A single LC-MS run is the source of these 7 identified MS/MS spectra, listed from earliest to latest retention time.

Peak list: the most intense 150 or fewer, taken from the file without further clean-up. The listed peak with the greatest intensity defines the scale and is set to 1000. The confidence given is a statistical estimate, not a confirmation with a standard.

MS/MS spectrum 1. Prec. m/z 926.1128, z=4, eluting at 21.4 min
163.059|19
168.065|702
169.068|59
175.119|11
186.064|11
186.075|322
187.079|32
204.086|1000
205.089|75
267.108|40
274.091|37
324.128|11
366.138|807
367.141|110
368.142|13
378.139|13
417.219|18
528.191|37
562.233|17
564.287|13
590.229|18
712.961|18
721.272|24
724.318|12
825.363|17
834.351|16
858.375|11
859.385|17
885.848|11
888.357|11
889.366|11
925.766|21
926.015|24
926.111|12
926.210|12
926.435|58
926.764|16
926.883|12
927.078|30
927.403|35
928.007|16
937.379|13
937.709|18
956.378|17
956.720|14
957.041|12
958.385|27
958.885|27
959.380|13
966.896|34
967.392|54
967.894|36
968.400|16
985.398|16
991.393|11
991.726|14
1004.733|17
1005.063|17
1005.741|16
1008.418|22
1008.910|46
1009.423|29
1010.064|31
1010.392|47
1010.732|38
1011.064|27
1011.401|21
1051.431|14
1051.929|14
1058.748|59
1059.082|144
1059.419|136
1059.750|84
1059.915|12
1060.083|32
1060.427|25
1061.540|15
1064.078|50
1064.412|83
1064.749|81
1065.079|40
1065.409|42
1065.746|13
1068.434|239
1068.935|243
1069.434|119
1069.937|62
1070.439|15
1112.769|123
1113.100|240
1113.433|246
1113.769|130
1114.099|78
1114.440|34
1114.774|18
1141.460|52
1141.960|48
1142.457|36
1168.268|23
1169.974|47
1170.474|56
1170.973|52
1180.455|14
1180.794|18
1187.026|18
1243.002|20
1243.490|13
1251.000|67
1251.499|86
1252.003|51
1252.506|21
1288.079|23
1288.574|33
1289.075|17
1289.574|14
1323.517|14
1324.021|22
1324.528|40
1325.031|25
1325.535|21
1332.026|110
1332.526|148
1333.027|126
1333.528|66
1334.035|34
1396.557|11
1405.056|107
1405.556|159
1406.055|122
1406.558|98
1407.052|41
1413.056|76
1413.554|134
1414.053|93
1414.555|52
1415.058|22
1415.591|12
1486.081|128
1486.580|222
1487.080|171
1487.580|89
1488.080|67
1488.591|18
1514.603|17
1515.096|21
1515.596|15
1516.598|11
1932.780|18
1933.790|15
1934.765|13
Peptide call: HEEGHMLN[Glycan:HexNAc4Hex5Fuc1]C[Carbamidomethyl]TC[Carbamidomethyl]FGQGR
Conf.: highly likely
Error: +0.0 ppm | Intensity explained: 56% | Precursor neutral mass: 3700.422 Da | Order not shown by the fragments: H1-E2, E3-H5, G13-G15
Assigned peaks: 204.09 [HexNAc oxonium] | 366.14 [HexHexNAc oxonium] | 168.07 [HexNAc-2H2O oxonium] | 186.08 [HexNAc-H2O oxonium] | 1068.94 [Y1^2+i] | 1068.43 [Y1^2] | 1332.53 [Y4^2+i] | 1413.55 [Y5^2+i] | 1333.03 [Y4^2+2i] | 1069.43 [Y1^2+2i] | 1332.03 [Y4^2] | 367.14 [HexHexNAc oxonium+i] | 1414.05 [Y5^2+2i] | 1251.50 [Y3^2+i] | 1413.06 [Y5^2] | 205.09 [HexNAc oxonium+i] | 1251.00 [Y3^2] | 1333.53 [Y4^2+3i] | 1069.94 [Y1^2+3i] | 169.07 [HexNAc-2H2O oxonium+i] | 1170.47 [Y2^2+i] | 967.39 [y8-H2O] | 1414.56 [Y5^2+3i] | 1170.97 [Y2^2+2i] | 1141.46 [Y1+Fuc^2] | 1252.00 [Y3^2+2i] | 1141.96 [Y1+Fuc^2+i] | 1169.97 [Y2^2] | 267.11 [b2] | 528.19 [Hex2HexNAc oxonium] | 1142.46 [Y1+Fuc^2+2i] | 966.90 [Y0^2] | 187.08 [HexNAc-H2O oxonium+i] | 721.27 [b6] | 1252.51 [Y3^2+3i] | 1243.00 [Y2+Fuc^2] | 1932.78 [Y0] | 417.22 [y4] | 590.23 [b5] | 562.23 [a5] | 825.36 [y7] | 834.35 [b7] | 968.40 [y8-H2O+i] | 985.40 [y8] | 1933.79 [Y0+i] | 564.29 [y5] | 368.14 [HexHexNAc oxonium+2i] | 378.14 [b3-H2O] | 724.32 [y6] | 926.11 [prec^4] | 175.12 [y1] | 888.36 [Y4^3] | 324.13 [internal EGH]

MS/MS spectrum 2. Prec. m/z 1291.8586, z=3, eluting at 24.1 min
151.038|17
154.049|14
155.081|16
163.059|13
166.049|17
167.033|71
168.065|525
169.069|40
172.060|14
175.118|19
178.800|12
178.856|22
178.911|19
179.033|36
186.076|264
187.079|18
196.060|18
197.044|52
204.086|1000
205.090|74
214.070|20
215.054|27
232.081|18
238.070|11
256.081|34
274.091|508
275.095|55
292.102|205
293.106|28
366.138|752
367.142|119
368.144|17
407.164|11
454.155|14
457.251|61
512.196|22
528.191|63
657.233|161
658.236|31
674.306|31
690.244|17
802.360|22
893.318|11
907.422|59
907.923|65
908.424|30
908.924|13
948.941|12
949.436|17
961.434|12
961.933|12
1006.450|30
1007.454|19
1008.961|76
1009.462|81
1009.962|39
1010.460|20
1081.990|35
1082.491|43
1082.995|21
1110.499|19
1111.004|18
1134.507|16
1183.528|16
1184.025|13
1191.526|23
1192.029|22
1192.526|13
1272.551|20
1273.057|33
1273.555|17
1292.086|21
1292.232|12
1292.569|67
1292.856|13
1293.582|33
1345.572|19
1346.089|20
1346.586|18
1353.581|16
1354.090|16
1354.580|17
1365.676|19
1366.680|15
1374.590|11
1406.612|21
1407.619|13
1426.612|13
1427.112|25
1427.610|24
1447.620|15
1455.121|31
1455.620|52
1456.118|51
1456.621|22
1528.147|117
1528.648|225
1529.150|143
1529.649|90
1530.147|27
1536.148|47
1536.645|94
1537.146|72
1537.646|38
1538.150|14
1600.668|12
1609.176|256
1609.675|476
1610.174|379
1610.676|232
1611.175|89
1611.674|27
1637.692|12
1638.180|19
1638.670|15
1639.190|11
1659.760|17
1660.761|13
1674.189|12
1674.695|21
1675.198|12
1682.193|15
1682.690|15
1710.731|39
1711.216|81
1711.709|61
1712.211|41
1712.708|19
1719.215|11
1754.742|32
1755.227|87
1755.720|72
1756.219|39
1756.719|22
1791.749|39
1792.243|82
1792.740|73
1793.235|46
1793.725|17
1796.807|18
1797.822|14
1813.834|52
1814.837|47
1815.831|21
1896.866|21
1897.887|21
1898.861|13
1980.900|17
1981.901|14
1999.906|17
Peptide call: GPPGVN[Glycan:HexNAc4Hex5Fuc1NeuAc1]GTQGFQGC[Carbamidomethyl]PGQR
Conf.: highly likely
Error: -3.5 ppm | Intensity explained: 54% | Precursor neutral mass: 3872.554 Da | Order not shown by the fragments: G1-P2, P3-V5, N6-T8, G13-C14, P15-Q17
Assigned peaks: 204.09 [HexNAc oxonium] | 366.14 [HexHexNAc oxonium] | 168.07 [HexNAc-2H2O oxonium] | 274.09 [NeuAc-H2O oxonium] | 186.08 [HexNAc-H2O oxonium] | 292.10 [NeuAc oxonium] | 657.23 [HexHexNAcNeuAc oxonium] | 367.14 [HexHexNAc oxonium+i] | 1009.46 [Y1^2+i] | 1008.96 [Y1^2] | 205.09 [HexNAc oxonium+i] | 907.92 [Y0^2+i] | 528.19 [Hex2HexNAc oxonium] | 457.25 [y4] | 907.42 [Y0^2] | 275.10 [NeuAc-H2O oxonium+i] | 1813.83 [Y0] | 1814.84 [Y0+i] | 1082.49 [Y1+Fuc^2+i] | 169.07 [HexNAc-2H2O oxonium+i] | 1009.96 [Y1^2+2i] | 1081.99 [Y1+Fuc^2] | 1273.06 [Y4^2+i] | 658.24 [HexHexNAcNeuAc oxonium+i] | 674.31 [y6] | 1006.45 [y9] | 908.42 [Y0^2+2i] | 293.11 [NeuAc oxonium+i] | 1191.53 [Y3^2] | 1192.03 [Y3^2+i] | 512.20 [HexHexNAcFuc oxonium] | 802.36 [y7] | 1815.83 [Y0+2i] | 1406.61 [y13] | 1083.00 [Y1+Fuc^2+2i] | 1010.46 [Y1^2+3i] | 1272.55 [Y4^2] | 175.12 [y1] | 1110.50 [Y2^2] | 1007.45 [y9+i] | 187.08 [HexNAc-H2O oxonium+i] | 1111.00 [Y2^2+i] | 949.44 [y8] | 368.14 [HexHexNAc oxonium+2i] | 1659.76 [y16] | 1273.56 [Y4^2+2i] | 1354.58 [Y5^2+2i] | 1134.51 [y10] | 155.08 [b2] | 1353.58 [Y5^2] | 1354.09 [Y5^2+i] | 1183.53 [Y2+Fuc^2] | 1407.62 [y13+i] | 1184.03 [Y2+Fuc^2+i] | 1660.76 [y16+i] | 908.92 [Y0^2+3i] | 1192.53 [Y3^2+2i]

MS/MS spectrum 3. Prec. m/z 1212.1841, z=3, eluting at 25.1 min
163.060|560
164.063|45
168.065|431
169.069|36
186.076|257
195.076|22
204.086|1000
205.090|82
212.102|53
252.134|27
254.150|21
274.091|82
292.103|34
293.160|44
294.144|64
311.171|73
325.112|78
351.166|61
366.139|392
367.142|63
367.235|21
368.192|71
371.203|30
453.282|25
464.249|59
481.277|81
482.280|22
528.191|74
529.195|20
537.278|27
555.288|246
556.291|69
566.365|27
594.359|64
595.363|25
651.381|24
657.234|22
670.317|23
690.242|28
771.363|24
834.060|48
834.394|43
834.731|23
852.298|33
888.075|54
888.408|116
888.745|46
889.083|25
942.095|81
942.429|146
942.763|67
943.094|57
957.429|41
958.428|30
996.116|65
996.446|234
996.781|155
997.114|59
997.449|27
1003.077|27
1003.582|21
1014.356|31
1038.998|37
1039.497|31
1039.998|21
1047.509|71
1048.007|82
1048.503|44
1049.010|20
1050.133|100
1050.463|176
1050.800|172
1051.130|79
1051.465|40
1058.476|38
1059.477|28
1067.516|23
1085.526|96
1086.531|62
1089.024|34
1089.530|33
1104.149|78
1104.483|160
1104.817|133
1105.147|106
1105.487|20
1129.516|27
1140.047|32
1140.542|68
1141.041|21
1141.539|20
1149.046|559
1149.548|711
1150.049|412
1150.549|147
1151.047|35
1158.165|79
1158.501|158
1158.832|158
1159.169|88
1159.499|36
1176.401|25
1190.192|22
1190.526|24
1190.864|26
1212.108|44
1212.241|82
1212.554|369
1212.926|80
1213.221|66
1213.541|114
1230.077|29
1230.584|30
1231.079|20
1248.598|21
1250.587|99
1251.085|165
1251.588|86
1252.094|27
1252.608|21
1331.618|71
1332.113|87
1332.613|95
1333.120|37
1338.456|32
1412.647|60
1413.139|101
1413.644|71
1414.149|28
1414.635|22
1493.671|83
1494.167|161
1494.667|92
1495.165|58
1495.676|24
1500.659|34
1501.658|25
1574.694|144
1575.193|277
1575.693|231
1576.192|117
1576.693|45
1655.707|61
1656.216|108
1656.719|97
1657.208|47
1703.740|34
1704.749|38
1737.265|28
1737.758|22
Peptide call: NPVGLIGAENATGETDPSHSK carrying about 1541 Da of N-glycan of unsettled composition
Conf.: highly likely
Precursor neutral mass: 3633.530 Da
Assigned peaks: 204.09 [HexNAc oxonium] | 1149.55 [Y1^2+i] | 1149.05 [Y1^2] | 168.07 [HexNAc-2H2O oxonium] | 1150.05 [Y1^2+2i] | 366.14 [HexHexNAc oxonium] | 186.08 [HexNAc-H2O oxonium] | 555.29 [y5] | 1251.09 [Y2^2+i] | 1494.17 [Y5^2+i] | 1150.55 [Y1^2+3i] | 942.43 [Y4^3+i] | 888.41 [Y3^3+i] | 1413.14 [Y4^2+i] | 1250.59 [Y2^2] | 1332.61 [Y3^2+2i] | 1494.67 [Y5^2+2i] | 1332.11 [Y3^2+i] | 1251.59 [Y2^2+2i] | 1493.67 [Y5^2] | 1048.01 [Y0^2+i] | 205.09 [HexNAc oxonium+i] | 481.28 [b5] | 942.10 [Y4^3] | 528.19 [Hex2HexNAc oxonium] | 311.17 [b3] | 1047.51 [Y0^2] | 1331.62 [Y3^2] | 368.19 [b4] | 1413.64 [Y4^2+2i] | 556.29 [y5+i] | 942.76 [Y4^3+2i] | 996.12 [Y5^3] | 594.36 [b6] | 294.14 [b3-NH3] | 367.14 [HexHexNAc oxonium+i] | 351.17 [b4-NH3] | 1412.65 [Y4^2] | 464.25 [b5-NH3] | 1495.17 [Y5^2+3i] | 943.09 [Y4^3+3i] | 888.08 [Y3^3] | 212.10 [b2] | 834.06 [Y2^3] | 888.75 [Y3^3+2i] | 1048.50 [Y0^2+2i] | 293.16 [b3-H2O] | 834.39 [Y2^3+i] | 957.43 [y9] | 1058.48 [y10] | 1333.12 [Y3^2+3i] | 169.07 [HexNAc-2H2O oxonium+i] | 1500.66 [y15] | 371.20 [y3] | 958.43 [y9+i] | 1414.15 [Y4^2+3i] | 1059.48 [y10+i] | 1129.52 [y11] | 1252.09 [Y2^2+3i] | 566.37 [a6] | 537.28 [y5-H2O] | 453.28 [a5] | 889.08 [Y3^3+3i] | 595.36 [b6+i] | 1501.66 [y15+i] | 771.36 [y7] | 651.38 [b7] | 834.73 [Y2^3+2i] | 670.32 [y6] | 482.28 [b5+i] | 195.08 [b2-NH3] | 367.24 [internal PVGL] | 254.15 [internal PVG] | 1049.01 [Y0^2+3i] | 529.20 [Hex2HexNAc oxonium+i]

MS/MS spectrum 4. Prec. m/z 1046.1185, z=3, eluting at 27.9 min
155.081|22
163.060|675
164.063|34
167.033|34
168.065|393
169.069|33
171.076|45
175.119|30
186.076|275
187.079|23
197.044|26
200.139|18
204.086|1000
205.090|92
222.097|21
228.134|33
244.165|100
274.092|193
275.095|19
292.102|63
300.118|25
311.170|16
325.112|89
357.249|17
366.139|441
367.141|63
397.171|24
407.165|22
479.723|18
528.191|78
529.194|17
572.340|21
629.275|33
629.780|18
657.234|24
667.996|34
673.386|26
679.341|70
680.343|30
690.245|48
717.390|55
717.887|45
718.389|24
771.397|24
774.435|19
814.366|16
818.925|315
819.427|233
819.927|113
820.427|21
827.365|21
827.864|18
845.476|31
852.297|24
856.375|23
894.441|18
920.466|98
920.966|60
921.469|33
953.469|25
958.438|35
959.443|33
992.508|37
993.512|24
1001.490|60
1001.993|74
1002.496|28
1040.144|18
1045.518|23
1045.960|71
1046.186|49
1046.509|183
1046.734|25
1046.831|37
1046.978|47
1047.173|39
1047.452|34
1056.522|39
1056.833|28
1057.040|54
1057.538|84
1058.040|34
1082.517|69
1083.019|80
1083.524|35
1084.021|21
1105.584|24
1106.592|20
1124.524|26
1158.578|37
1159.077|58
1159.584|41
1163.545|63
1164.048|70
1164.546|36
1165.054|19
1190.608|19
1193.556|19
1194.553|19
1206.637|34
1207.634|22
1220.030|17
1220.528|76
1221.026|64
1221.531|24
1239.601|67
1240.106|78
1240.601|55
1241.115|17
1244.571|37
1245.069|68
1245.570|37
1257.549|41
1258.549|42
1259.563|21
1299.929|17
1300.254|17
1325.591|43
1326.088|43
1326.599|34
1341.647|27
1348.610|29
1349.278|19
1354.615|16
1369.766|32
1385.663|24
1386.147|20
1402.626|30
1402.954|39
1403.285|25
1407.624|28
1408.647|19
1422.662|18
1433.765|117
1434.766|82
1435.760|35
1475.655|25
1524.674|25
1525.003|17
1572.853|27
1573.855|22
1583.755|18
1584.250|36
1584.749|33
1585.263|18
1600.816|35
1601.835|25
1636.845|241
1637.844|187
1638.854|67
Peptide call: NLTLM[Oxidation]ATTSQLPK with an N-glycan of about 1703 Da, composition not settled
Conf.: highly likely
Precursor neutral mass: 3135.334 Da
Assigned peaks: 204.09 [HexNAc oxonium] | 366.14 [HexHexNAc oxonium] | 168.07 [HexNAc-2H2O oxonium] | 818.93 [Y1^2] | 186.08 [HexNAc-H2O oxonium] | 1636.85 [Y1] | 819.43 [Y1^2+i] | 1637.84 [Y1+i] | 1433.77 [Y0] | 819.93 [Y1^2+2i] | 244.17 [y2] | 920.47 [Y2^2] | 205.09 [HexNAc oxonium+i] | 1434.77 [Y0+i] | 1083.02 [Y4^2+i] | 528.19 [Hex2HexNAc oxonium] | 1001.99 [Y3^2+i] | 1164.05 [Y5^2+i] | 1082.52 [Y4^2] | 1638.85 [Y1+2i] | 1163.55 [Y5^2] | 367.14 [HexHexNAc oxonium+i] | 1001.49 [Y3^2] | 920.97 [Y2^2+i] | 717.39 [Y0^2] | 717.89 [Y0^2+i] | 992.51 [y9] | 1164.55 [Y5^2+2i] | 1083.52 [Y4^2+2i] | 1435.76 [Y0+2i] | 1206.64 [y11] | 668.00 [Y3^3] | 228.13 [b2] | 921.47 [Y2^2+2i] | 169.07 [HexNAc-2H2O oxonium+i] | 845.48 [y8] | 1002.50 [Y3^2+2i] | 673.39 [y6] | 1105.58 [y10] | 993.51 [y9+i] | 718.39 [Y0^2+2i] | 187.08 [HexNAc-H2O oxonium+i] | 1207.63 [y11+i] | 1084.02 [Y4^2+3i] | 820.43 [Y1^2+3i] | 572.34 [y5] | 1106.59 [y10+i] | 1190.61 [b11] | 774.44 [y7] | 1165.05 [Y5^2+3i] | 200.14 [a2] | 357.25 [y3] | 529.19 [Hex2HexNAc oxonium+i] | 311.17 [b3-H2O]

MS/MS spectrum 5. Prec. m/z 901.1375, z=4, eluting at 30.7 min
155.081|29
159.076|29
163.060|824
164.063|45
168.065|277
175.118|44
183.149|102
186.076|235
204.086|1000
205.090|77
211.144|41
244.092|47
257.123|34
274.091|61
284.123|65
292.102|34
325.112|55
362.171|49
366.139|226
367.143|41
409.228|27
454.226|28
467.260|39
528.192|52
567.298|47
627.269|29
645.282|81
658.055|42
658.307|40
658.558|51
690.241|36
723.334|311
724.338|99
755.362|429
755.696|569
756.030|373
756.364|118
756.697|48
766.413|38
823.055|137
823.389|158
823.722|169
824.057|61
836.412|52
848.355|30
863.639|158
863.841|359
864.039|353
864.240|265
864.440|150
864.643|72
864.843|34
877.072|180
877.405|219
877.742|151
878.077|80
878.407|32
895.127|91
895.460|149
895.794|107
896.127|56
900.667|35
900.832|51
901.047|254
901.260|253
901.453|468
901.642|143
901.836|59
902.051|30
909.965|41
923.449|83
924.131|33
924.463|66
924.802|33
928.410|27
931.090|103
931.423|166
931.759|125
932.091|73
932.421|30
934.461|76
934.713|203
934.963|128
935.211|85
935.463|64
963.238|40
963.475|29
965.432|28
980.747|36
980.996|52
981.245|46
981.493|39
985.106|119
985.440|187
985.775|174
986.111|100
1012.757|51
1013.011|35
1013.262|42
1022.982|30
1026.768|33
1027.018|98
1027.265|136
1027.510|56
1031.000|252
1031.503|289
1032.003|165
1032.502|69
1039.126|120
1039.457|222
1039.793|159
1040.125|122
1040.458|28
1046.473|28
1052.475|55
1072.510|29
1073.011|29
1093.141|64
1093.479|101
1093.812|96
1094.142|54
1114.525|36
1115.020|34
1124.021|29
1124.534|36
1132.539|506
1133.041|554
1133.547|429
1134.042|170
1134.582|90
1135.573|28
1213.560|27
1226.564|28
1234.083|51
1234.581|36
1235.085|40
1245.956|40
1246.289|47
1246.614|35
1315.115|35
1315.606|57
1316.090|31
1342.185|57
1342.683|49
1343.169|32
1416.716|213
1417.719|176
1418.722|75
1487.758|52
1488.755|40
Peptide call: NESDKAPWPLSLPGC[Carbamidomethyl]PHR carrying about 1541 Da of N-glycan of unsettled composition
Conf.: highly likely
Precursor neutral mass: 3600.521 Da
Assigned peaks: 204.09 [HexNAc oxonium] | 755.70 [Y1^3+i] | 1133.04 [Y1^2+i] | 1132.54 [Y1^2] | 755.36 [Y1^3] | 1133.55 [Y1^2+2i] | 756.03 [Y1^3+2i] | 723.33 [y6] | 1031.50 [Y0^2+i] | 168.07 [HexNAc-2H2O oxonium] | 1031.00 [Y0^2] | 186.08 [HexNAc-H2O oxonium] | 366.14 [HexHexNAc oxonium] | 877.41 [Y3^3+i] | 1416.72 [y12] | 985.44 [Y5^3+i] | 877.07 [Y3^3] | 1417.72 [y12+i] | 985.78 [Y5^3+2i] | 1134.04 [Y1^2+3i] | 823.72 [Y2^3+2i] | 931.42 [Y4^3+i] | 1032.00 [Y0^2+2i] | 823.39 [Y2^3+i] | 877.74 [Y3^3+2i] | 823.06 [Y2^3] | 931.76 [Y4^3+2i] | 985.11 [Y5^3] | 756.36 [Y1^3+3i] | 931.09 [Y4^3] | 183.15 [internal PL-CO] | 986.11 [Y5^3+3i] | 724.34 [y6+i] | 923.45 [y8] | 645.28 [b6] | 878.08 [Y3^3+3i] | 205.09 [HexNAc oxonium+i] | 1418.72 [y12+2i] | 932.09 [Y4^3+3i] | 1032.50 [Y0^2+3i] | 824.06 [Y2^3+3i] | 1315.61 [Y3^2+i] | 1487.76 [y13] | 836.41 [y7] | 528.19 [Hex2HexNAc oxonium] | 1234.08 [Y2^2] | 658.56 [Y3^4+2i] | 362.17 [y6^2] | 567.30 [y10^2] | 244.09 [b2] | 175.12 [y1] | 658.06 [Y3^4] | 367.14 [HexHexNAc oxonium+i] | 211.14 [internal PL] | 658.31 [Y3^4+i] | 1235.09 [Y2^2+2i] | 1488.76 [y13+i] | 1234.58 [Y2^2+i] | 1315.12 [Y3^2] | 627.27 [b6-H2O] | 155.08 [internal PG] | 928.41 [b8] | 409.23 [y3]

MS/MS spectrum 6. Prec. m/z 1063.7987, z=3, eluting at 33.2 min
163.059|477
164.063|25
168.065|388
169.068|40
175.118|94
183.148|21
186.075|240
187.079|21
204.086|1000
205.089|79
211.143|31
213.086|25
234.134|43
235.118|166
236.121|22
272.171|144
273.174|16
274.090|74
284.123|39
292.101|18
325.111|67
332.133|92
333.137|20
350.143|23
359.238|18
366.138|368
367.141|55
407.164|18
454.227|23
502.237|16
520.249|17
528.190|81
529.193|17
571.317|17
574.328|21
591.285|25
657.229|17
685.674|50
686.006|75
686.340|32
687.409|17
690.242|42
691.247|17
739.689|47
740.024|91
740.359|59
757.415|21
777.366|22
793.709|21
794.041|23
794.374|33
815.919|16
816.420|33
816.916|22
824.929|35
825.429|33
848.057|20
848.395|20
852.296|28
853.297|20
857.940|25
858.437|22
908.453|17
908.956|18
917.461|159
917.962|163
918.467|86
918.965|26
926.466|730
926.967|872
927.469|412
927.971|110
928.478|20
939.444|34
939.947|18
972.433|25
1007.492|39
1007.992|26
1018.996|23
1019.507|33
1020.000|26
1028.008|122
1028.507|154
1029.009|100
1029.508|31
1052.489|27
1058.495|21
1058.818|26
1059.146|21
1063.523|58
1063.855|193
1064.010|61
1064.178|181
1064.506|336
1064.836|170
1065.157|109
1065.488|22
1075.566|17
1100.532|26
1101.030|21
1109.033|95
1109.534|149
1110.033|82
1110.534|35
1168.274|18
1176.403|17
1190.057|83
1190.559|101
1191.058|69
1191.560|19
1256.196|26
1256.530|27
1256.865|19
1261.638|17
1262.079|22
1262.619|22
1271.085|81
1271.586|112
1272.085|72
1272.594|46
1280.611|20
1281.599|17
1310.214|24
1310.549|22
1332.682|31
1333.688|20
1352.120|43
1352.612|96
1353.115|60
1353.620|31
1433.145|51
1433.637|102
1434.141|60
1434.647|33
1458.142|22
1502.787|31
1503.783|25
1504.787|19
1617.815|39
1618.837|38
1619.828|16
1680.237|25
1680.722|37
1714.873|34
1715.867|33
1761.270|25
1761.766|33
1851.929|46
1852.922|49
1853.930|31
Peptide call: HPDAVAWANLTNAIR, glycosylated (about 1541 Da of glycan, composition uncertain)
Conf.: highly likely
Precursor neutral mass: 3188.374 Da
Assigned peaks: 204.09 [HexNAc oxonium] | 926.97 [Y1^2+i] | 926.47 [Y1^2] | 927.47 [Y1^2+2i] | 168.07 [HexNAc-2H2O oxonium] | 366.14 [HexHexNAc oxonium] | 186.08 [HexNAc-H2O oxonium] | 235.12 [b2] | 1028.51 [Y2^2+i] | 1109.53 [Y3^2+i] | 1028.01 [Y2^2] | 1271.59 [Y5^2+i] | 927.97 [Y1^2+3i] | 1190.56 [Y4^2+i] | 1029.01 [Y2^2+2i] | 1109.03 [Y3^2] | 175.12 [y1] | 332.13 [b3-H2O] | 740.02 [Y3^3+i] | 1190.06 [Y4^2] | 1110.03 [Y3^2+2i] | 1271.09 [Y5^2] | 528.19 [Hex2HexNAc oxonium] | 205.09 [HexNAc oxonium+i] | 686.01 [Y2^3+i] | 1272.09 [Y5^2+2i] | 1191.06 [Y4^2+2i] | 740.36 [Y3^3+2i] | 367.14 [HexHexNAc oxonium+i] | 685.67 [Y2^3] | 1852.92 [Y1+i] | 739.69 [Y3^3] | 1851.93 [Y1] | 1272.59 [Y5^2+3i] | 169.07 [HexNAc-2H2O oxonium+i] | 284.12 [internal PDA] | 1110.53 [Y3^2+3i] | 824.93 [Y0^2] | 794.37 [Y4^3+2i] | 825.43 [Y0^2+i] | 686.34 [Y2^3+2i] | 1853.93 [Y1+2i] | 1029.51 [Y2^2+3i] | 591.29 [b6] | 213.09 [internal PD] | 454.23 [internal PDAVA] | 794.04 [Y4^3+i] | 350.14 [b3] | 777.37 [b7] | 236.12 [b2+i] | 793.71 [Y4^3] | 574.33 [y5] | 187.08 [HexNAc-H2O oxonium+i] | 333.14 [b3-H2O+i] | 1191.56 [Y4^2+3i] | 359.24 [y3] | 529.19 [Hex2HexNAc oxonium+i] | 687.41 [y6] | 520.25 [b5] | 502.24 [b5-H2O]

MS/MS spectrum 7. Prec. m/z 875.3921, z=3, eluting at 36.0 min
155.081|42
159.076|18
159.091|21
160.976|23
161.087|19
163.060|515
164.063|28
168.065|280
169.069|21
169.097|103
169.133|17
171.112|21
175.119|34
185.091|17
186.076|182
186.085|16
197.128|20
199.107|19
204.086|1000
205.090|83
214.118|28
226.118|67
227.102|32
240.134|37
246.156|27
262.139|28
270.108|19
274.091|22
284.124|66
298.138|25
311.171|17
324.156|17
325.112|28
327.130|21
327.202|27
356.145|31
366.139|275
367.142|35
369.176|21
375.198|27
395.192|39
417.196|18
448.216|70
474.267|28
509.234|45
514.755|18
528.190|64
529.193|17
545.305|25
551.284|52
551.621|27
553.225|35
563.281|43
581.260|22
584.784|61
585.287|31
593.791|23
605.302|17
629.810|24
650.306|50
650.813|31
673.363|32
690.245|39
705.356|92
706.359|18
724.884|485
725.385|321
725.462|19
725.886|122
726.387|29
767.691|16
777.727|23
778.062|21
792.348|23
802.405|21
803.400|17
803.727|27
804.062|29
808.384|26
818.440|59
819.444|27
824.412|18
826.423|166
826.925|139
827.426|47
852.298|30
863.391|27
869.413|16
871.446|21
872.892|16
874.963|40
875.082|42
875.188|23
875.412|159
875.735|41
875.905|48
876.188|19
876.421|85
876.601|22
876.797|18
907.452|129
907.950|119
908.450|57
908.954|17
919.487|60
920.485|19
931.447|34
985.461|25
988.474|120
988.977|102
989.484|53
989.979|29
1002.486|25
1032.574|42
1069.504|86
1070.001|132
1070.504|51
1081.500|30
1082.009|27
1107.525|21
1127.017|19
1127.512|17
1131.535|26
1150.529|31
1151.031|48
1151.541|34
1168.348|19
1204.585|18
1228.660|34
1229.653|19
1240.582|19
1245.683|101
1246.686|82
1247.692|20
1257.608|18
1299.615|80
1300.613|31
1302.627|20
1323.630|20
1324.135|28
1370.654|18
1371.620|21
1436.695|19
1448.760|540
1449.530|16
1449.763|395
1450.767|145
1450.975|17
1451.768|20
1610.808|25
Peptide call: VN[Glycan:HexNAc2Hex6]LTLGSIWDK
Conf.: highly likely
Error: +0.9 ppm | Intensity explained: 63% | Precursor neutral mass: 2623.154 Da | Order not shown by the fragments: V1-N2, G6-I8, D10-K11
Assigned peaks: 204.09 [HexNAc oxonium] | 1448.76 [Y1] | 724.88 [Y1^2] | 1449.76 [Y1+i] | 725.39 [Y1^2+i] | 168.07 [HexNAc-2H2O oxonium] | 366.14 [HexHexNAc oxonium] | 186.08 [HexNAc-H2O oxonium] | 826.42 [Y2^2] | 1450.77 [Y1+2i] | 826.93 [Y2^2+i] | 1070.00 [Y5^2+i] | 907.45 [Y3^2] | 725.89 [Y1^2+2i] | 988.47 [Y4^2] | 907.95 [Y3^2+i] | 988.98 [Y4^2+i] | 1245.68 [Y0] | 705.36 [y6] | 1069.50 [Y5^2] | 205.09 [HexNAc oxonium+i] | 1246.69 [Y0+i] | 448.22 [y3] | 528.19 [Hex2HexNAc oxonium] | 919.49 [y8] | 818.44 [y7] | 908.45 [Y3^2+2i] | 989.48 [Y4^2+2i] | 551.28 [Y2^3] | 1070.50 [Y5^2+2i] | 827.43 [Y2^2+2i] | 1032.57 [y9] | 367.14 [HexHexNAc oxonium+i] | 726.39 [Y1^2+3i] | 989.98 [Y4^2+3i] | 262.14 [y2] | 214.12 [b2] | 551.62 [Y2^3+i] | 819.44 [y7+i] | 327.20 [b3] | 171.11 [internal LG] | 159.09 [imm W] | 169.07 [HexNAc-2H2O oxonium+i] | 1247.69 [Y0+2i] | 1451.77 [Y1+3i] | 920.49 [y8+i] | 706.36 [y6+i] | 908.95 [Y3^2+3i] | 529.19 [Hex2HexNAc oxonium+i] | 605.30 [Y3^3]

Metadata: enzyme=trypsin. The peptide ions were fragmented by HCD.